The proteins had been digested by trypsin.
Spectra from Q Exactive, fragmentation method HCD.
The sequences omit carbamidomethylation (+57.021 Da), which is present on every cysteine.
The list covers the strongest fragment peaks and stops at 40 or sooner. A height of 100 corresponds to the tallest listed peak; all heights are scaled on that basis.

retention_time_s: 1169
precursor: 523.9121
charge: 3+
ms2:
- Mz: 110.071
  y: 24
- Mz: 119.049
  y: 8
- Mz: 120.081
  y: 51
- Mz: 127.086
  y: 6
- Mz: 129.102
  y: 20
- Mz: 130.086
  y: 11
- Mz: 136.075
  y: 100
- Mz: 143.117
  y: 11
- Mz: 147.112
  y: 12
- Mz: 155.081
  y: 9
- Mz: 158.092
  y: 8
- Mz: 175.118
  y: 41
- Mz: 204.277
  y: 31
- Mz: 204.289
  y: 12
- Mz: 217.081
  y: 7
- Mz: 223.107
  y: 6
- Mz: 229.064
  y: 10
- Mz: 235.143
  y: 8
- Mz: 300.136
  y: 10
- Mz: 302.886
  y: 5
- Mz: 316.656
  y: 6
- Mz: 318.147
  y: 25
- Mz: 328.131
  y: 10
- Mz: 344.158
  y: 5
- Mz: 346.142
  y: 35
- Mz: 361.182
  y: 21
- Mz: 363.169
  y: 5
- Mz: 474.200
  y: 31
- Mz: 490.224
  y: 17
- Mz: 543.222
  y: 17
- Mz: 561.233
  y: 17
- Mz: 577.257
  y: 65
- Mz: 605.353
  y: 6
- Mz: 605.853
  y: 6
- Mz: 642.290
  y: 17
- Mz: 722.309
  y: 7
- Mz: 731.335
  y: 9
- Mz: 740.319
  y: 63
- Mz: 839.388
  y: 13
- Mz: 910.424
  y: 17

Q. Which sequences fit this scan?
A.
* [Acetyl]-M[Oxidation]GVQSVAVYSEADR (confident, 99%)

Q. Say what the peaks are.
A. y1 at 175.118; y3 at 361.182; y4 at 490.224; y5 at 577.257; y6 at 740.319; y7 at 839.388; y8 at 910.424; b3 at 346.142; b4 at 474.200; b5 at 561.233; b7 at 731.335; y1-NH3 at 158.092; y3-NH3 at 344.158; y6-H2O at 722.309; b2-H2O at 229.064; b3-H2O at 328.131; b5-H2O at 543.222; b6-H2O at 642.290; a3 at 318.147; int. SE at 217.081; immonium Y at 136.075

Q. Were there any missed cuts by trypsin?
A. Missed cleavages: none.

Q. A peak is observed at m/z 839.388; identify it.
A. The peak at m/z 839.388 belongs to y7, i.e. the last 7 residues (VYSEADR), charge 1+.

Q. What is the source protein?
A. Methylcrotonoyl-CoA carboxylase subunit alpha, mitochondrial (Mccc1, Q99MR8), residues 67 to 80.

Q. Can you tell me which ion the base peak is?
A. m/z 136.075, ion immonium Y, the immonium ion of tyrosine.